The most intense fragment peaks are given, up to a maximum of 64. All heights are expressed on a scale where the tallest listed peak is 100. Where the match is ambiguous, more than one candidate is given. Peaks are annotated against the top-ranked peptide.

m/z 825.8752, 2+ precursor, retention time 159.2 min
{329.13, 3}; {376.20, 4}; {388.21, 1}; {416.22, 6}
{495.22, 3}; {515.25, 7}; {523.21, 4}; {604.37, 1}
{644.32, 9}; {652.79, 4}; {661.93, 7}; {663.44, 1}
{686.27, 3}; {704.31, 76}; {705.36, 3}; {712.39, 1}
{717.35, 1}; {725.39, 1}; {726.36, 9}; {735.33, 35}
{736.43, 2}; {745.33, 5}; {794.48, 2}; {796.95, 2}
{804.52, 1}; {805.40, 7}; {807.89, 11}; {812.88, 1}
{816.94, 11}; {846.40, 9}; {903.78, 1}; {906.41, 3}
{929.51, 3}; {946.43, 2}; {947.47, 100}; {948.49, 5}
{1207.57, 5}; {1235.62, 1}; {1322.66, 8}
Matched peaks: 329.13 = y2, 388.21 = a2, 416.22 = b2, 686.27 = y5-H2O, 704.31 = y5, 705.36 = y5 iso1, 745.33 = b6, 805.40 = y6, 816.94 = precursor-H2O++, 846.40 = b7, 906.41 = y7, 929.51 = b8-H2O, 947.47 = b8, 948.49 = b8 iso1, 1207.57 = b10, 1322.66 = b11
Peptide: [TMT6plex]-GESGGQTTPYDFY
Conf.: firm, 99%
Modified residues: a TMT 6/10/11-plex tag on the N-terminus
Molecular formula: C71[13C]4H104N15[15N]O26
Precursor error: -3.3 ppm
Intensity explained: 69%
Precursor neutral mass: 1649.736 Da
Termini: one end was not made by the enzyme
Order not shown by the fragments: G1-E2, S3-Q6, P9-Y10, F12-Y13

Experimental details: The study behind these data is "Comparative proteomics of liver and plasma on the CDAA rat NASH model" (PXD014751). The analysed material came from Rattus norvegicus. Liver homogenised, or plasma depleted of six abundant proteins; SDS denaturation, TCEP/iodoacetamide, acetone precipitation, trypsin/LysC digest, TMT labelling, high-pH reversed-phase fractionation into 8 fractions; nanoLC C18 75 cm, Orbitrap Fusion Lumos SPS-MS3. Conditions of this sample: strain: Han Wistar (RjHan:WI); time: 12 weeks on diet; diet: CDAA and CSAA animals mixed in one TMT plex. The digestion used trypsin. Fragmentation: CID; instrument: Orbitrap Fusion Lumos. Low-resolution MS/MS; allow 0.5 m/z on fragment masses.